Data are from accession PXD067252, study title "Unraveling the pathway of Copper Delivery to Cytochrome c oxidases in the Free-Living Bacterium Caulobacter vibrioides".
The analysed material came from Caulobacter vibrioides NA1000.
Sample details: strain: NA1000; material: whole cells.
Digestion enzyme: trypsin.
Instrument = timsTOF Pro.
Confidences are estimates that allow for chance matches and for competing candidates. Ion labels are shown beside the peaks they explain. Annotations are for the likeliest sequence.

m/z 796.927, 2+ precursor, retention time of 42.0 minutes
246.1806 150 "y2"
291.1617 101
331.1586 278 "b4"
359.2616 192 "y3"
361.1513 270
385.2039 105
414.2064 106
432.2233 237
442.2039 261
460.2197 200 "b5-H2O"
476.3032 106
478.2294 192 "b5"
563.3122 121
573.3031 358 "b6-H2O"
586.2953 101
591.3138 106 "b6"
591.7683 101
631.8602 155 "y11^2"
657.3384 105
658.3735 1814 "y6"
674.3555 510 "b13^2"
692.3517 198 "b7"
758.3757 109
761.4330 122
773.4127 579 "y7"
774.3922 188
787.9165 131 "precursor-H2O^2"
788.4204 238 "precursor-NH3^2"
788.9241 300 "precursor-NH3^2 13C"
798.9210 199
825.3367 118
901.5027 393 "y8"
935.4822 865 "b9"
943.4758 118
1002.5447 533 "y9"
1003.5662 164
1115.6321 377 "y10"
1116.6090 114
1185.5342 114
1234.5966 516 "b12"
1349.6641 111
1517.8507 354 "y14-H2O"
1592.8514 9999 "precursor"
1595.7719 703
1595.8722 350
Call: GSVSFITKDPSDIVK
Est. probability: 0.99
Molecular formula: C71H117N17O24 | Calculated monoisotopic mass: 1591.8457 Da | Share of listed intensity explained: 82% | Protein: TonB-dependent outer membrane channel HutA (hutA, A0A0H3CA06) | Protein positions: 169-183 | Species: Caulobacter vibrioides | Cleavage: one end was not made by the enzyme | Order not fixed by the main ion series: G1-S4, P10-D12, V14-K15